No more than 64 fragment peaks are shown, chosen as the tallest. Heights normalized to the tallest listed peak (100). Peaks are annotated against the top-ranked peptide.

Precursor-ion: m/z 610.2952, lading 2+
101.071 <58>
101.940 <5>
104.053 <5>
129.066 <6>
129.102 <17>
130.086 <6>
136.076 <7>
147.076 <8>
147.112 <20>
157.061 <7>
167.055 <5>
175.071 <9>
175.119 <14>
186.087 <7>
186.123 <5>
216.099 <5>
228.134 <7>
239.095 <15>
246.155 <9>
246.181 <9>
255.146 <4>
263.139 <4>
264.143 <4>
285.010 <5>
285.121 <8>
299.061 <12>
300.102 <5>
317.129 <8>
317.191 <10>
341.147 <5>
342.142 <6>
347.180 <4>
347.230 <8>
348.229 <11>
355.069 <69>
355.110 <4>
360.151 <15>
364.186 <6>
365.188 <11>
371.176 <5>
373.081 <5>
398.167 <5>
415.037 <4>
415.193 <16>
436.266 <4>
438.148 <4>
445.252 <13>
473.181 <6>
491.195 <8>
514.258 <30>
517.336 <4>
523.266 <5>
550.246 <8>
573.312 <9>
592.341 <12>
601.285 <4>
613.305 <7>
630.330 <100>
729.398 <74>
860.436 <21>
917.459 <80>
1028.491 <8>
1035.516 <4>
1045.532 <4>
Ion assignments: {"y1 +R": 175.12, "y2 +A": 246.16, "y3 +A": 317.19, "y4 +Q": 445.25, "y5 +Q": 573.31, "y6 +G": 630.33, "y7 +V": 729.40, "y8 +M": 860.44, "y9 +G": 917.46, "y10 +Q": 1045.53, "y10^2": 523.27, "b2 +SS": 175.07, "b4 +QG": 360.15, "b5 +M": 491.20, "y6-17": 613.31, "y10-17": 1028.49, "b2-18": 157.06, "b3-18": 285.12, "b4-18": 342.14, "b5-18": 473.18, "a2": 147.08, "precursor-18^2": 601.29, "internal QG": 186.09, "internal SQ": 216.10, "internal QGM": 317.13, "Q immonium": 101.07, "M immonium": 104.05}
Top hit: SSQGMVGQQAAR
How sure: firm, 99%
Alternative assignments: none close
Formula: C47H82N18O18S
Monoisotopic mass: 1218.5775 Da
Precursor mass error: -1.4 ppm
Explained intensity: 59%
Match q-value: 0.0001
Species: Marchantia polymorpha

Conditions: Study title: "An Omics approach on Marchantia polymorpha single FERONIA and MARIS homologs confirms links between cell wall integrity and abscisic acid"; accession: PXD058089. This sample is of Marchantia polymorpha origin. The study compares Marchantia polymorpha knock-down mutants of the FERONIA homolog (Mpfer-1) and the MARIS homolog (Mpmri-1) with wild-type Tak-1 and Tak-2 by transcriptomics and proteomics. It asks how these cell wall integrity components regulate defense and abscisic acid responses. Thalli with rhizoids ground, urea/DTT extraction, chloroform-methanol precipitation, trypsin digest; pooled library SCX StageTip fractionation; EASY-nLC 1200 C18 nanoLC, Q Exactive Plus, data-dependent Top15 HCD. Sample details: run type: fraction series; material: thallus with rhizoids; pooled conditions: Tak-1, Tak-2, Mpfer-1, Mpmri-1; extract: strong cation exchange fractionation; fraction: SCX fraction 5. Proteolysis was carried out with trypsin. Spectra were acquired by HCD fragmentation; the instrument was Q Exactive Plus.